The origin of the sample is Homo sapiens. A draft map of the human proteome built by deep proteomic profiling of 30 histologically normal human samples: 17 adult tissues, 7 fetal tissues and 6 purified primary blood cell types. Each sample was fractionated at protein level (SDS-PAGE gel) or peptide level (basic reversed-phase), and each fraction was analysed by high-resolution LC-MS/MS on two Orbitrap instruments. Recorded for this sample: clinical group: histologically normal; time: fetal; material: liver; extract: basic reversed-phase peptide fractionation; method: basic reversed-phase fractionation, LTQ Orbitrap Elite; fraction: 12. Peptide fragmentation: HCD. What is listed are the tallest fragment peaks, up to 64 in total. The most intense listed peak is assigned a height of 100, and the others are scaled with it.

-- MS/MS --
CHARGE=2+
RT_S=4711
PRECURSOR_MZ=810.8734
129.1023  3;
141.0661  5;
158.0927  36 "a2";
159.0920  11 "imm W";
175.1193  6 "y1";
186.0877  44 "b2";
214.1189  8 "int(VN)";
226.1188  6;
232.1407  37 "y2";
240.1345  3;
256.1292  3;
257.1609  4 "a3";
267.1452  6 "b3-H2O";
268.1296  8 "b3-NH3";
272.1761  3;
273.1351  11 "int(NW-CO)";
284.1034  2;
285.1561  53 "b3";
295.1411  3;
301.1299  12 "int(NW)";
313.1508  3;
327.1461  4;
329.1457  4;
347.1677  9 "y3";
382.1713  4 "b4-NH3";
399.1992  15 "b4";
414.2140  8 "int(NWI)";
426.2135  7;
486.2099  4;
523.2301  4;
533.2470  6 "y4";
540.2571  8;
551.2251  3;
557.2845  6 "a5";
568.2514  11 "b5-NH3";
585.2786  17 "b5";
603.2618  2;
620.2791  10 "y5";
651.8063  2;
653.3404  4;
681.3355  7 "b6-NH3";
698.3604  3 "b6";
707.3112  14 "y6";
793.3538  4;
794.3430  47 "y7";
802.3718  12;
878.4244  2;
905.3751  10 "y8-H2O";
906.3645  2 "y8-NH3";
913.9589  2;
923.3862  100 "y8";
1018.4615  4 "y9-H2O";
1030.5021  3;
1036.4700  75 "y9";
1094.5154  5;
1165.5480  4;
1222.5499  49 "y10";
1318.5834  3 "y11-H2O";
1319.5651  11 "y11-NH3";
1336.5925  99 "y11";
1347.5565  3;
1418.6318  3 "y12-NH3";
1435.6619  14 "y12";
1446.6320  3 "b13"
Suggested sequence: NAVNWIESSSWDGR
Est. probability: 0.99
Not ruled out: none
Elemental formula: C70H101N21O24
Calculated mass: 1619.7328 Da
Precursor error: -0.4 ppm
Share of listed intensity explained: 88%
Bond coverage: 12 of 13
Source protein: Hydroxymethylglutaryl-CoA synthase, cytoplasmic (HMGCS1, Q01581)
Position in protein: 138-151